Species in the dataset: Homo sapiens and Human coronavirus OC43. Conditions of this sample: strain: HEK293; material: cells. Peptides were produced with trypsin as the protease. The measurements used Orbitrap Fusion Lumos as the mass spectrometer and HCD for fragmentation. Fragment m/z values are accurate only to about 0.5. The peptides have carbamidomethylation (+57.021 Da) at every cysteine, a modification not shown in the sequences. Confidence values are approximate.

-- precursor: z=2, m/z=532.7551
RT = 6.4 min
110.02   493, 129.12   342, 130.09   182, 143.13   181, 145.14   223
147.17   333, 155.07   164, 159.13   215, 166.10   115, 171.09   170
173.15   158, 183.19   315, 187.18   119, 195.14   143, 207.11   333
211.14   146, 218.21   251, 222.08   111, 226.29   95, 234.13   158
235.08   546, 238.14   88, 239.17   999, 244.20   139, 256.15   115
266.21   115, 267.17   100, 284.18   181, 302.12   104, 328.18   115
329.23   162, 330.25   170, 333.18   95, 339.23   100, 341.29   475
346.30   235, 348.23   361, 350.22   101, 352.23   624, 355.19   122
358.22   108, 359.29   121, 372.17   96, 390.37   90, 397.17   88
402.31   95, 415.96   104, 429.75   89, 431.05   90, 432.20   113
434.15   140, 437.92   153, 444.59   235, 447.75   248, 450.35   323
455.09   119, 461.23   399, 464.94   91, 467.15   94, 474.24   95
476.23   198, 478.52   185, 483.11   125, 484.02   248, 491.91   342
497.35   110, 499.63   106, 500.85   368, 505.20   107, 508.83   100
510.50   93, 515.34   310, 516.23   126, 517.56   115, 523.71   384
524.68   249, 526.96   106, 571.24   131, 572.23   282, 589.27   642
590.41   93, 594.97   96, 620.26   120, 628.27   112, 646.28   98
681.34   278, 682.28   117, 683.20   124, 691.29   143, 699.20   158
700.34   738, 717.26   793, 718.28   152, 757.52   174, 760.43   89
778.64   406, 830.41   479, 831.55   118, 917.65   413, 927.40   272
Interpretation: M(ox)SLQQDQAK
Reliability: high
Modified residues: oxidation on M1; Precursor error: -1.1 ppm; Species: Homo sapiens; Neutral mass: 1063.496 Da
Annotated peaks:
- y1-18, 129.12
- y1, 147.17
- a2, 207.11
- y2, 218.21
- b2, 235.08
- y3-18, 328.18
- y3-17, 329.23
- b3-18, 330.25
- y3, 346.30
- b3, 348.23
- y6^2, 359.29
- y4, 461.23
- b4, 476.23
- p-18^2, 523.71
- y5-18, 571.24
- y5-17, 572.23
- y5, 589.27
- y5 iso1, 590.41
- y6, 717.26
- y6 iso1, 718.28
- y7, 830.41
- y7 iso1, 831.55
- y8, 917.65